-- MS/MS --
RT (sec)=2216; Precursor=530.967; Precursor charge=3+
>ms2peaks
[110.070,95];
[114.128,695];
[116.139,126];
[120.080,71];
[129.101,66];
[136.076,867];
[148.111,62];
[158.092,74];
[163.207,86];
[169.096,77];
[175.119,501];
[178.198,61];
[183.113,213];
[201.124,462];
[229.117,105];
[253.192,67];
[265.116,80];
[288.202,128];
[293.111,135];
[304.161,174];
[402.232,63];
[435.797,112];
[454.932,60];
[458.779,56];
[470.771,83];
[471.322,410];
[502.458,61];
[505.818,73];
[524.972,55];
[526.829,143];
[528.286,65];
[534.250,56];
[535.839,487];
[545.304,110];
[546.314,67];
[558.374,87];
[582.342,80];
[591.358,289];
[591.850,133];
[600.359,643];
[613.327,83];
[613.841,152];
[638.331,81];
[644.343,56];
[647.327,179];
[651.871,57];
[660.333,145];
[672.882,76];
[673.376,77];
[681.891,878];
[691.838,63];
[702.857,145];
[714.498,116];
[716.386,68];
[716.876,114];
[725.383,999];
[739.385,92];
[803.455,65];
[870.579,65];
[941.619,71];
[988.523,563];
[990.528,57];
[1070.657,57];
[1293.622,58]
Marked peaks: 136.076 = Y immonium; 158.092 = y1-NH3+; 175.119 = y1+; 201.124 = a2+; 229.117 = b2+; 265.116 = int(YE-CO); 293.111 = int(YE); 435.797 = y8++; 454.932 = y12+++; 471.322 = y9++; 524.972 = parent-H2O+++; 526.829 = y10-H2O++; 535.839 = y10++; 558.374 = y5+; 591.358 = y11-H2O++; 591.850 = y11-NH3++; 600.359 = y11++; 672.882 = y12-H2O++; 673.376 = y12-NH3++; 681.891 = y12++; 714.498 = y6+; 870.579 = y8+; 941.619 = y9+; 1070.657 = y10+
Possible identities:
- EVYEEAGVK[Dimethyl]GK[Dimethyl]LGR (confidence 0.90)
Theoretical neutral mass: 1589.8777 Da
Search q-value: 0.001
Observed mass: 1589.879 Da

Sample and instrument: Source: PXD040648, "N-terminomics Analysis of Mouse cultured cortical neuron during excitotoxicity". The sample was obtained from Mus musculus. The study asks which neuronal proteins are proteolytically processed during glutamate-induced excitotoxicity, using N-terminomics (TAILS) on cultured mouse cortical neurons. Untreated neurons and neurons treated with 100 µM glutamate, with or without 20 µM calpeptin, for 30 or 240 min were differentially dimethyl-labelled and combined 1:1, in three biological replicates. These runs appear to be fractions of a calpeptin plus glutamate, 240 min, replicate 3 mix. RIPA lysates, acetone precipitation, reduction/alkylation, light/heavy formaldehyde dimethylation, 1:1 mixing, trypsin digestion, polyglycerol-aldehyde negative selection of N-terminal peptides (TAILS), SDB-RPS desalting, fractionation, LC-MS/MS on LTQ-Orbitrap. Conditions of this sample: strain: C57BL/6; material: primary cortical neurons (embryonic, 7 days in vitro); medium: neurobasal medium with B27; extract: N-terminal peptide enrichment (TAILS); fraction: fraction 2. Protein digestion was performed with trypsin. MS2 spectra: HCD, acquired on LTQ Orbitrap.